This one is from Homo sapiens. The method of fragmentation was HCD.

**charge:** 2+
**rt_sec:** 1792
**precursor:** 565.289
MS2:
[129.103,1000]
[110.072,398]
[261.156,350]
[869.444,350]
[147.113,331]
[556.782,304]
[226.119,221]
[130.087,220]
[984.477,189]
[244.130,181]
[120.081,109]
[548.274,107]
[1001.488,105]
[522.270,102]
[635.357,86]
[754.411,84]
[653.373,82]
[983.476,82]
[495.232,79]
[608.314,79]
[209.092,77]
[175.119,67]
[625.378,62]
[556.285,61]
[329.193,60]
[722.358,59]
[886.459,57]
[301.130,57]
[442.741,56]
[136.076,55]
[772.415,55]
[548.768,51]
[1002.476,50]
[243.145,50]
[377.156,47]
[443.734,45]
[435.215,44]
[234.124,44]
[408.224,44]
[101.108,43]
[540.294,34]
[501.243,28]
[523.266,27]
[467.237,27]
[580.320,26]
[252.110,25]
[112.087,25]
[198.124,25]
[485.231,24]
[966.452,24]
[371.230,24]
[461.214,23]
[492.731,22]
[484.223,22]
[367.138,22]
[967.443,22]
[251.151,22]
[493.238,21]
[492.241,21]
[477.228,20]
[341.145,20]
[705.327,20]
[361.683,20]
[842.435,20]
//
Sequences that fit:
1. KDNHLNFNK (99%)
Modified residues: none
Formula: C49H76N16O15
Theoretical neutral mass: 1128.5676 Da
Share of listed intensity explained: 72%
Bond coverage: 8 of 8
From protein: Intersectin-1 (ITSN1, Q15811)
Neutral mass: 1128.563 Da
Order not shown by the fragments: none
Peak assignments: 129.103 y1-H2O; 110.072 Imm-H; 261.156 y2; 147.113 y1; 556.782 precursor-NH3^2; 226.119 b2-H2O; 130.087 y1-NH3; 244.130 b2; 120.081 Imm-F; 1001.488 y8; 522.270 y4; 635.357 y5; 983.476 b8; 495.232 b4; 608.314 b5; 556.285 precursor-H2O^2; 722.358 b6; 886.459 y7; 772.415 y6; 243.145 y2-H2O; 443.734 y7^2; 435.215 b7^2; 408.224 y3; 101.108 a1; 501.243 y8^2; 467.237 a4; 580.320 a5; 252.110 internal NH; 966.452 b8-NH3; 492.731 y8-NH3^2; 367.138 internal DNH; 251.151 internal HL; 492.241 b8^2; 477.228 b4-H2O; 341.145 b3-NH3; 705.327 b6-NH3; 361.683 b6^2